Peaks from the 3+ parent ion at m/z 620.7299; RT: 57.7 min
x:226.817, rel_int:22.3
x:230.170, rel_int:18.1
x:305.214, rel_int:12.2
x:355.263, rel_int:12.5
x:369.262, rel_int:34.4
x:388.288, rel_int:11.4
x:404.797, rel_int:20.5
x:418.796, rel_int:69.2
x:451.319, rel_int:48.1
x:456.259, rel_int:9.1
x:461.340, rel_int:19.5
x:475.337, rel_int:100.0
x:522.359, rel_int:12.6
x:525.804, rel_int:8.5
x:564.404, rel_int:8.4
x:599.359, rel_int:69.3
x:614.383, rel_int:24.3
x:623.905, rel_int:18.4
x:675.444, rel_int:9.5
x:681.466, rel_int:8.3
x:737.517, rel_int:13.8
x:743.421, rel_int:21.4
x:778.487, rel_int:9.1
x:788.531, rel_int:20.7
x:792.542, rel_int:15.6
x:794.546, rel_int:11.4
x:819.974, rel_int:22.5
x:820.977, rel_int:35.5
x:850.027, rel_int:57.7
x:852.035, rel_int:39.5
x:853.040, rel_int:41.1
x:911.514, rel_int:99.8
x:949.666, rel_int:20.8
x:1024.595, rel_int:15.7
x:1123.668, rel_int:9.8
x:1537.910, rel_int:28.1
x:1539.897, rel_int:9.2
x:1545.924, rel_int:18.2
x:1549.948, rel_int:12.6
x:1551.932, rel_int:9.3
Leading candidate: (tmtpro)-K(tmtpro)VLPAEYK(tmtpro) - 99%
Modified residues: a TMTpro tag on the N-terminus, a TMTpro tag on K1 and a TMTpro tag on K8
Elemental formula: C69[13C]21H149N13[15N]6O21
Monoisotopic mass: 1859.1702 Da
Intensity explained: 47%
Source protein: Acriflavin resistance protein (acrF, Q6MPG6)
Location: 842-849
Protein's organism: Bdellovibrio bacteriovorus
Precursor neutral mass: 1859.168 Da
Residues whose order the peaks leave open: P4-A5
Labelled peaks: 305.214 intact tag | 369.262 b1^2 | 418.796 b2^2 | 451.319 y1 | 456.259 y5^2 | 475.337 b3^2 | 614.383 y2 | 623.905 b6^2 | 737.517 b1 | 743.421 y3 | 911.514 y5 | 949.666 b3 | 1024.595 y6 | 1123.668 y7

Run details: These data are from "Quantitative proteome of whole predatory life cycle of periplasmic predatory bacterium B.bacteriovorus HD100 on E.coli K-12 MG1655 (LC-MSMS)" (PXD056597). Sample source (organism): Bdellovibrio bacteriovorus HD100. Digested with trypsin. For these measurements the instrument was Orbitrap Fusion Lumos.